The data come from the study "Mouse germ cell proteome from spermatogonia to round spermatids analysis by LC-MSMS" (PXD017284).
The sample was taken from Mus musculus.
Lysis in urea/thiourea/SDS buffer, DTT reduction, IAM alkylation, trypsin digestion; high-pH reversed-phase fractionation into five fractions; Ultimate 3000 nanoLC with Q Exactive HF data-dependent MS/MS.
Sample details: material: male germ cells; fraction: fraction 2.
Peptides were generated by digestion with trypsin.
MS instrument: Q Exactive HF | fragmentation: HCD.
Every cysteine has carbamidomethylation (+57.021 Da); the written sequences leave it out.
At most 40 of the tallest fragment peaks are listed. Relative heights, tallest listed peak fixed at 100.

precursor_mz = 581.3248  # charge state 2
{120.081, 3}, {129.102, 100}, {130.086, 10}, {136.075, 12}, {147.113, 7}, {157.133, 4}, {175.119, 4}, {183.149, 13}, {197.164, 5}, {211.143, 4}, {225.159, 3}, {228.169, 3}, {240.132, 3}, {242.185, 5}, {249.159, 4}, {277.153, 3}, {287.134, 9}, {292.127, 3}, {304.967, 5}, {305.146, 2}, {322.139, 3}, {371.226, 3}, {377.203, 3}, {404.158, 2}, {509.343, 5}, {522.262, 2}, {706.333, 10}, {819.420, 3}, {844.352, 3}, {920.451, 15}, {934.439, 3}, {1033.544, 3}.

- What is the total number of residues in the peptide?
  The peptide has 11 residues.

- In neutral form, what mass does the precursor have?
  Neutral mass: 1160.635 Da; formula: (m/z − 1.00728) × 2.

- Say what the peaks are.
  {"y1 +K": 147.113, "y3 +TE": 377.203, "y7": 706.333, "y8 +I": 819.420, "y9 +T": 920.451, "y10 +I": 1033.544, "b2 +KI": 242.185, "y1-H2O": 129.102, "y1-NH3": 130.086, "b2-NH3": 225.159}

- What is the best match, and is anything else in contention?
  KITIGQGSTEK
Conf.: 99%

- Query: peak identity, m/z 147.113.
  The annotation at m/z 147.113 is y1, which stands for the last residue (K), charge 1+.

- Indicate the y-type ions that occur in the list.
  y1, y3, y7, y8, y9 and y10.

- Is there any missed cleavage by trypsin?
  Yes, 1: after K1.

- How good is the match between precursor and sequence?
  The theoretical m/z is 581.3273, which gives an error of -4.3 ppm.